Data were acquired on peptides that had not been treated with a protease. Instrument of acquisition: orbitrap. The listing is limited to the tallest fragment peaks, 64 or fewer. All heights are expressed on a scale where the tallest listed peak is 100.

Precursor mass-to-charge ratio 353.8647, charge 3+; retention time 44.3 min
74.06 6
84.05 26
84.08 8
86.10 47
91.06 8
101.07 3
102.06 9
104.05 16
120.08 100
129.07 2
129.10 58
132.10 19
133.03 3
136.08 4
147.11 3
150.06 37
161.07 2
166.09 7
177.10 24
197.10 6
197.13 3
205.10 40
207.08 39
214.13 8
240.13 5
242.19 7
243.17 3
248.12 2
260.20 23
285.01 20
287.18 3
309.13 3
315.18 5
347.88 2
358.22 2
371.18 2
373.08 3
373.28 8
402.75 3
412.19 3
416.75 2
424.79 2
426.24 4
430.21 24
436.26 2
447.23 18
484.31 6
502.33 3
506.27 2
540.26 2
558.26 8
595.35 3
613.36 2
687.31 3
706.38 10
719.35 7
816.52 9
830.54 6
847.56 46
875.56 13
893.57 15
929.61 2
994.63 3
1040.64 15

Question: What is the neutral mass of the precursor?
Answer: 1058.572 Da; that is (m/z − 1.00728) times 3.

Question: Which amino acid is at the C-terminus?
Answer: L/I, leucine or isoleucine.

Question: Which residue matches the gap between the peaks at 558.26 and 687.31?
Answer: Spacing 129.05 -> glutamate (E), residue mass 129.04.

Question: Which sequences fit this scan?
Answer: GRTDQEIKI - 0.99

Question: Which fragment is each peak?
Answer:
132.10	y1
260.20	y2
373.28	y3
502.33	y4
214.13	b2
315.18	b3
430.21	b4
558.26	b5
687.31	b6
242.19	y2-H2O
243.17	y2-NH3
484.31	y4-H2O
613.36	y5-NH3
197.10	b2-NH3
412.19	b4-H2O
540.26	b5-H2O
287.18	a3
74.06	imm. T
84.05	imm. E-H2O
84.08	imm. K-NH3
86.10	imm. L/I
101.07	imm. Q
102.06	imm. E

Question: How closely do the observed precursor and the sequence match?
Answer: theoretical_mz=353.8646; error=+0.2 ppm.

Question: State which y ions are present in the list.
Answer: y1, y2, y3 and y4.